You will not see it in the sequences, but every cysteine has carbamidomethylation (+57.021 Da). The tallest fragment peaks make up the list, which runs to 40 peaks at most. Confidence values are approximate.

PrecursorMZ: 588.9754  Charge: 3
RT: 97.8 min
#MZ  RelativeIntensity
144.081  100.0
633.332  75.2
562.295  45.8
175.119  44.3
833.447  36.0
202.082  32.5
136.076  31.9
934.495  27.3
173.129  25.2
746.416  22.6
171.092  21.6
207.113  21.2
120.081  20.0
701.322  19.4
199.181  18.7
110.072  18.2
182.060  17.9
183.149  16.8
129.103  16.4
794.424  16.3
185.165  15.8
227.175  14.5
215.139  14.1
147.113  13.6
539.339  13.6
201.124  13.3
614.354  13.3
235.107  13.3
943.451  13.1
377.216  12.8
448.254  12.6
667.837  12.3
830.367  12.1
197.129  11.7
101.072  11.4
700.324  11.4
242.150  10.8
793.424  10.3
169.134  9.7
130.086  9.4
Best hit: SNTSSLQITSIANATTR (very high)
Error: +1.7 ppm; Share of listed intensity explained: 38%; Bond coverage: 9 of 16; Protein match: Hydroxyacyl-coenzyme A dehydrogenase, mitochondrial (HADH, Q16836); Protein positions: 146-162; Species: Homo sapiens
Labelled peaks: 175.119 -> y1, 377.216 -> y3, 448.254 -> y4, 562.295 -> y5, 633.332 -> y6, 746.416 -> y7, 833.447 -> y8, 934.495 -> y9, 202.082 -> b2, 700.324 -> b7-H2O, 101.072 -> imm Q

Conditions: The sample under study is from Homo sapiens. Fragmentation technique: HCD.